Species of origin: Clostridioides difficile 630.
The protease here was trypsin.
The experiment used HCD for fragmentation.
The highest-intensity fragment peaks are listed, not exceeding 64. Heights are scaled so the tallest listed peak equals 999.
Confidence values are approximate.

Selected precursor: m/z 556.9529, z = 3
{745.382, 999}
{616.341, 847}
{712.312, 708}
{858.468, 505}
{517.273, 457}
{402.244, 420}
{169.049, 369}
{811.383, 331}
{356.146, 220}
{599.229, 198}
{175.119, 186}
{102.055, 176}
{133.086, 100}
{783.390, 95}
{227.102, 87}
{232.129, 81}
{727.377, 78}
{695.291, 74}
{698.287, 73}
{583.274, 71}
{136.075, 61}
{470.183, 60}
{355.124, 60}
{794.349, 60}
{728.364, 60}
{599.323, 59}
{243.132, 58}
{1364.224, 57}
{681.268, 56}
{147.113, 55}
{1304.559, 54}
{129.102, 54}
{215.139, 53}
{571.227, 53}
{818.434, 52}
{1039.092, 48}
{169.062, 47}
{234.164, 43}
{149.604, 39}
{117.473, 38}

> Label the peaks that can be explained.
102.055 imm. E
175.119 y1
215.139 internal IE-CO
227.102 internal PE
243.132 internal IE
356.146 internal PEE
402.244 y3
517.273 y4
583.274 b5
599.229 internal PEENE
616.341 y5
695.291 b6-NH3
712.312 b6
727.377 y6-H2O
745.382 y6
783.390 a7
794.349 b7-NH3
811.383 b7
858.468 y7

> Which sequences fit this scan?
1. LPEENEVIEVDNIR, 99%

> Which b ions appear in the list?
b5, b6 and b7.

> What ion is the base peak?
The peak at m/z 745.382 comes from y6, that is, the last 6 residues (EVDNIR), charge 1+.

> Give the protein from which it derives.
Membrane protein (CD630_10440, Q18AP2), residues 386 to 399.

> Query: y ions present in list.
y1, y3, y4, y5, y6 and y7.